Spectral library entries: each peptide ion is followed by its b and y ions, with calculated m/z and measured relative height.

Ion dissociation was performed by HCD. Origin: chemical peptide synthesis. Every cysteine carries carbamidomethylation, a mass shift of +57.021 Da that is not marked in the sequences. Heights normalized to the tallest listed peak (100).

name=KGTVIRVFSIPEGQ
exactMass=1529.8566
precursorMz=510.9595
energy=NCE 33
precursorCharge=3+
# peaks
mass 147.08, I 100, id y1
mass 186.12, I 3, id b2
mass 204.10, I 9, id y2
mass 386.24, I 2, id b4
mass 430.19, I 9, id y4
mass 451.28, I 6, id b8^2+
mass 494.80, I 36, id b9^2+
mass 551.34, I 99, id b10^2+
mass 599.87, I 12, id b11^2+
mass 664.39, I 21, id b12^2+
mass 692.90, I 29, id b13^2+
mass 901.56, I 3, id b8
mass 988.59, I 10, id b9
mass 1101.68, I 29, id b10

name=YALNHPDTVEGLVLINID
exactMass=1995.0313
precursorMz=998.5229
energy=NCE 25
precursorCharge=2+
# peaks
mass 247.13, I 4, id y2
mass 361.17, I 14, id y3
mass 462.23, I 1, id b4
mass 474.26, I 11, id y4
mass 587.34, I 10, id y5
mass 599.28, I 12, id b11^2+
mass 599.29, I 12, id b5
mass 655.82, I 46, id b12^2+
mass 686.41, I 3, id y6
mass 696.35, I 3, id b6
mass 705.36, I 100, id b13^2+
mass 761.90, I 70, id b14^2+
mass 811.37, I 1, id b7
mass 818.44, I 22, id b15^2+
mass 875.46, I 23, id b16^2+
mass 932.00, I 47, id b17^2+
mass 1011.49, I 6, id b9
mass 1140.53, I 9, id b10
mass 1197.55, I 6, id b11
mass 1310.64, I 23, id b12
mass 1409.71, I 43, id b13
mass 1522.79, I 25, id b14
mass 1635.87, I 19, id b15

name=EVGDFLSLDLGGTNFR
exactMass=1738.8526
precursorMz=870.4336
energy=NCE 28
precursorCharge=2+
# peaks
mass 175.12, I 5, id y1
mass 229.12, I 9, id b2
mass 401.17, I 7, id b4
mass 548.24, I 9, id b5
mass 594.30, I 18, id y5
mass 651.32, I 49, id y6
mass 661.32, I 15, id b6
mass 748.35, I 8, id b7
mass 764.40, I 30, id y7
mass 861.44, I 23, id b8
mass 879.43, I 64, id y8
mass 976.46, I 8, id b9
mass 992.52, I 37, id y9
mass 1079.55, I 100, id y10
mass 1192.63, I 34, id y11
mass 1339.70, I 13, id y12
mass 1511.75, I 13, id y14